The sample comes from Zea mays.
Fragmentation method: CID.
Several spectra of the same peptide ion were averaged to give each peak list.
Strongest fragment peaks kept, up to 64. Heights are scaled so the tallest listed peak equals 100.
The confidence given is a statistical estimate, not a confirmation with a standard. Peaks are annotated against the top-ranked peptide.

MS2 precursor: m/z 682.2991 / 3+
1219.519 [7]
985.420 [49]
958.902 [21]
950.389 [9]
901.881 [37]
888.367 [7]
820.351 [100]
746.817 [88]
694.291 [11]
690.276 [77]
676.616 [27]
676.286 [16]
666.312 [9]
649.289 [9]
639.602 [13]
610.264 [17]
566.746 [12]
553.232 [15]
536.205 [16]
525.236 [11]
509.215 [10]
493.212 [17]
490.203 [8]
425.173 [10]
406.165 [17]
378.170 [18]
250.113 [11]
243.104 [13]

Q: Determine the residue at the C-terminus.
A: It is lysine (K).

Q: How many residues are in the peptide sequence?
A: 18 residues in total.

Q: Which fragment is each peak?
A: 694.291 y6 | 888.367 y8 +GH | 985.420 y9 +P | 493.212 y9²⁺ | 566.746 y10²⁺ +F | 1219.519 y11 +S | 610.264 y11²⁺ | 690.276 y12²⁺ +C(cam) | 746.817 y13²⁺ +I | 901.881 y15²⁺ +YF | 958.902 y16²⁺ +N | 639.602 y16³⁺ | 243.104 b3 +GAN | 406.165 b4 +Y | 553.232 b5 +F | 666.312 b6 +I | 676.286 b12²⁺ | 950.389 y16-NH3²⁺ | 536.205 b5-NH3 | 649.289 b6-NH3 | 378.170 a4 | 525.236 a5 | 676.616 precursor-NH3³⁺ | 425.173 int(NYF)

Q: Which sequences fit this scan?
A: GANYFIC(cam)SFPGHC(cam)QAGMK
Match confidence: high